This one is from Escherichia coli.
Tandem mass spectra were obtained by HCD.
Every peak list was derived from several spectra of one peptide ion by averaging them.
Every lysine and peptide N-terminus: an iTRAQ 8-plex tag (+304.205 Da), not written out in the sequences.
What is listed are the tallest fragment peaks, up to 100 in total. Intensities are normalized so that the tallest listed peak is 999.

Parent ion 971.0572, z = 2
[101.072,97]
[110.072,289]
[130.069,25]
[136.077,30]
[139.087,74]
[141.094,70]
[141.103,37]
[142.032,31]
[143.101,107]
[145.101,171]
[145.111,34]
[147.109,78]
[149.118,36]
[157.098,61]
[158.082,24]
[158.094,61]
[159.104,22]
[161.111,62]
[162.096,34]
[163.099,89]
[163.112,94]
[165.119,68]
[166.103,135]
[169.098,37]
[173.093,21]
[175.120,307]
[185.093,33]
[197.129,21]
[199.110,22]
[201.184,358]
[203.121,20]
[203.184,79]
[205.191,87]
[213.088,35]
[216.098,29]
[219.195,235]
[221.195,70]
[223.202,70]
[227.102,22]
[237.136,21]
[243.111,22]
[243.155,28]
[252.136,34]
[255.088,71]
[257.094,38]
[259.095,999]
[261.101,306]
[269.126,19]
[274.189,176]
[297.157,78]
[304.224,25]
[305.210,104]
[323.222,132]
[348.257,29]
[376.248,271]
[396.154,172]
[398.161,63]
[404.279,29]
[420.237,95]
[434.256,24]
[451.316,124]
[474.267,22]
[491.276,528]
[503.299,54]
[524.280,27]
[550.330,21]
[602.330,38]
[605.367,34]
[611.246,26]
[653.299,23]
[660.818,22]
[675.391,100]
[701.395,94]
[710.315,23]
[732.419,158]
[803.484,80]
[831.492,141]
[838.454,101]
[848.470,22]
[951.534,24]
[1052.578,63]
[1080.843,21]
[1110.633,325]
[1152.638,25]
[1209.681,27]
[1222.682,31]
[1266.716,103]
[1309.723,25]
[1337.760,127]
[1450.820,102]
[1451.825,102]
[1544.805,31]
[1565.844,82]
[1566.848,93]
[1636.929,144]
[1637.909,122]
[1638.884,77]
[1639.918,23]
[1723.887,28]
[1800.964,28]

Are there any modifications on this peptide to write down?
Nope.

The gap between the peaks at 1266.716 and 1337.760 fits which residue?
Difference 71.044, in line with alanine (A) (residue mass 71.037).

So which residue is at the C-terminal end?
Arginine (R).

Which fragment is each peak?
| m/z | ion |
|---|---|
| 175.120 | y1 |
| 274.189 | y2 |
| 474.267 | y4 |
| 701.395 | y6 |
| 1110.633 | y10 |
| 1209.681 | y11 |
| 605.367 | y11²⁺ |
| 1266.716 | y12 |
| 1337.760 | y13 |
| 1450.820 | y14 |
| 1565.844 | y15 |
| 376.248 | b1 |
| 491.276 | b2 |
| 675.391 | b4 |
| 732.419 | b5 |
| 831.492 | b6 |
| 158.094 | y1-NH3 |
| 1222.682 | b10-H2O |
| 348.257 | a1 |
| 803.484 | a6 |
| 297.157 | int(PAQ) |
| 524.280 | int(PAQIN) |
| 101.072 | imm Q |
| 305.210 | intact tag |
| 1451.825 | y14 isotope |
| 1566.848 | y15 isotope |

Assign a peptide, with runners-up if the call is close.
ADIAGVPAQINIAEVR
Confidence in the match: high
Other candidates: none found

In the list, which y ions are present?
y1, y2, y4, y6, y10, y11, y12, y13, y14 and y15.

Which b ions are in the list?
b1, b2, b4, b5 and b6.